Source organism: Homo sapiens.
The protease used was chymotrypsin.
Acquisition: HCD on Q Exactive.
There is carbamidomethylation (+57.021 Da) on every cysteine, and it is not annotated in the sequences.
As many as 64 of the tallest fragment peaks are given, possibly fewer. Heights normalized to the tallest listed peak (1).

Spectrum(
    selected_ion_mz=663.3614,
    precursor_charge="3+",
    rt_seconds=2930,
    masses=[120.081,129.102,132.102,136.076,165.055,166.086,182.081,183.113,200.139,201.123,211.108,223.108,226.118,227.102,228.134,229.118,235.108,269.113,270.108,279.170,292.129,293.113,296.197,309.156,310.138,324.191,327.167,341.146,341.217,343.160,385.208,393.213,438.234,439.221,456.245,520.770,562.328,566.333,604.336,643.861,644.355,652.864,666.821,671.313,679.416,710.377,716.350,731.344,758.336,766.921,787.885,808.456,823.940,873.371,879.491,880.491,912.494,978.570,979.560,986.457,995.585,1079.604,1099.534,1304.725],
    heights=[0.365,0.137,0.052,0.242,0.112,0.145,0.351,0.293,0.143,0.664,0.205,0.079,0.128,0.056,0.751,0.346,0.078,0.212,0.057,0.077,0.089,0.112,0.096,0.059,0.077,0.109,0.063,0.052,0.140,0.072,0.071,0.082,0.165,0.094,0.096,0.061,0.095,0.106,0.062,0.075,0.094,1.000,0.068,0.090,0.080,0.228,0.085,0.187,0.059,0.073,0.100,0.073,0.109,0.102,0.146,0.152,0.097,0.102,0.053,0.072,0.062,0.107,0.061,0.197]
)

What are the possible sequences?
EVLNLDPGATVAEIKKQY
Probability correct: 99%

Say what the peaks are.
y(1) (182.081) | y(2) (310.138) | y(3) (438.234) | y(4) (566.333) | y(5) (679.416) | y(6) (808.456) | y(7) (879.491) | y(8) (978.570) | y(9) (1079.604) | y(11)²⁺ (604.336) | y(12) (1304.725) | y(12)²⁺ (652.864) | y(13)²⁺ (710.377) | y(14)²⁺ (766.921) | y(15)²⁺ (823.940) | y(16)²⁺ (880.491) | b(2) (229.118) | b(4) (456.245) | y(2)-H2O (292.129) | y(2)-NH3 (293.113) | y(12)-H2O²⁺ (643.861) | y(12)-NH3²⁺ (644.355) | b(2)-H2O (211.108) | b(3)-H2O (324.191) | b(4)-NH3 (439.221) | a(2) (201.123) | int. LN-CO (200.139) | int. PGA (226.118) | int. LN (228.134) | int. DPG (270.108) | int. PGAT (327.167) | int. DPGA (341.146) | int. LNL (341.217) | int. NLD (343.160) | Y immonium (136.076)